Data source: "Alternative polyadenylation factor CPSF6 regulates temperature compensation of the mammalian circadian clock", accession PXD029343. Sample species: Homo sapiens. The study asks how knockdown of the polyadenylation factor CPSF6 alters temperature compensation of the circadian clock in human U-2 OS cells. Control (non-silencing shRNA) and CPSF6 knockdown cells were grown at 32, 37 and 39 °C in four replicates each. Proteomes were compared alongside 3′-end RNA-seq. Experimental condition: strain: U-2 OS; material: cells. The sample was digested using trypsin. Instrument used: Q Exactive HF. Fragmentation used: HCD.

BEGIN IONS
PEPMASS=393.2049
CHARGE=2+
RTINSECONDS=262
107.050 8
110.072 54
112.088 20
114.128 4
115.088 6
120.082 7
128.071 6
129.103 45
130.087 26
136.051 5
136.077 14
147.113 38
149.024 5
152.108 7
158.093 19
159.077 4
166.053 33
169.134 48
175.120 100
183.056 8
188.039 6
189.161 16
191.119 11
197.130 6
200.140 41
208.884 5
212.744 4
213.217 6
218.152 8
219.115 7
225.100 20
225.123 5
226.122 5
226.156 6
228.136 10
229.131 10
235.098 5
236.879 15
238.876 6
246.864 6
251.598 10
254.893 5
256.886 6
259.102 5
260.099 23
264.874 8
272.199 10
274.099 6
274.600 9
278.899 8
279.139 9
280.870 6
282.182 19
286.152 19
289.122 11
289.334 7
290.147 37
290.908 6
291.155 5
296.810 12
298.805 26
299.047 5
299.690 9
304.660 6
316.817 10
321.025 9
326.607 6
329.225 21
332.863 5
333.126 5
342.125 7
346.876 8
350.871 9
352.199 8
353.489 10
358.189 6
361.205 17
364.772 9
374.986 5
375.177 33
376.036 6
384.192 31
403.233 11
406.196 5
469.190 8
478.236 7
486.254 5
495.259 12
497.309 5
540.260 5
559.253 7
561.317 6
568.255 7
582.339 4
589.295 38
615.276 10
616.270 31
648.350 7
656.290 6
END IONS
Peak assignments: 147.113 y1 +K, 218.152 y2 +A, 561.317 y5 +PM[Oxidation]V, 648.350 y6 +S, 225.100 b2 +HS, 469.190 b4 +PM[Oxidation], 235.098 b4 2+, 568.255 b5 +V, 129.103 y1-H2O, 130.087 y1-NH3, 200.140 y2-H2O, 497.309 y5-CH4SO, 540.260 a5, 361.205 precursor-CH4SO 2+, 384.192 precursor-H2O 2+, 110.072 Imm-H
Best match: HSPM[Oxidation]VAK (near certain, 98%)
Mods: oxidation on M4 | Calculated monoisotopic mass: 784.3902 Da | Mass error: +6.5 ppm | Protein match: Ribonucleoside-diphosphate reductase large subunit (RRM1, P23921) | Position in protein: 112-118 | Organism: Homo sapiens | Order not shown by the fragments: P3-M4